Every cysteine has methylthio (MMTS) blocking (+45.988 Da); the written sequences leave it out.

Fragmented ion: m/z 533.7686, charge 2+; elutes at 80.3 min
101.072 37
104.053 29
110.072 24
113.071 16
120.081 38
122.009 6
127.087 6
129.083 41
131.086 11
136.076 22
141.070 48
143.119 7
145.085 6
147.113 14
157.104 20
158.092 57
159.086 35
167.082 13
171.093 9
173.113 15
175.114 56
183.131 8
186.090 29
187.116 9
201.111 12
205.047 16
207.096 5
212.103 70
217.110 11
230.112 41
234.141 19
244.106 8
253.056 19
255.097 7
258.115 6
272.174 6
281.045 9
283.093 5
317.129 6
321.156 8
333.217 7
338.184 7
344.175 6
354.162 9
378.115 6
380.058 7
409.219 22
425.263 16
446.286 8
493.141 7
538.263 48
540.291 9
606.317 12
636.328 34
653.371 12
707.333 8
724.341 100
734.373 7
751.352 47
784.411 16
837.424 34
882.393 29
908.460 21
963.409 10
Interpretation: GTALWEAYR, probability 0.99
PTMs: none; Calculated monoisotopic mass: 1065.5243 Da; Explained intensity: 34%; Cleavages seen: 6 of 8; Protein match: Spliceosome associated factor 3, U4/U6 recycling protein (SART3, A0A8V0ZQW6); Position in protein: 179-187; Order not fixed by the main ion series: G1-T2, Y8-R9
Fragment ions: y5 at 724.341; b3-H2O at 212.103; y1-NH3 at 158.092; y4 at 538.263; b3 at 230.112; y6 at 837.424; y3 at 409.219; immonium Y at 136.076; y7 at 908.460; y5-NH3²⁺ at 354.162; y2-NH3 at 321.156; y2 at 338.184

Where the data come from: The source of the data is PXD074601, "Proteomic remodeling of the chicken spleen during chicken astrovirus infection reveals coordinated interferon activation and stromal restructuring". Organism(s): Gallus gallus. Recorded for this sample: strain: specific-pathogen-free White Leghorn; material: spleen; time: 4 days post-infection. Protein cleavage by trypsin. Analysis was carried out on Q Exactive.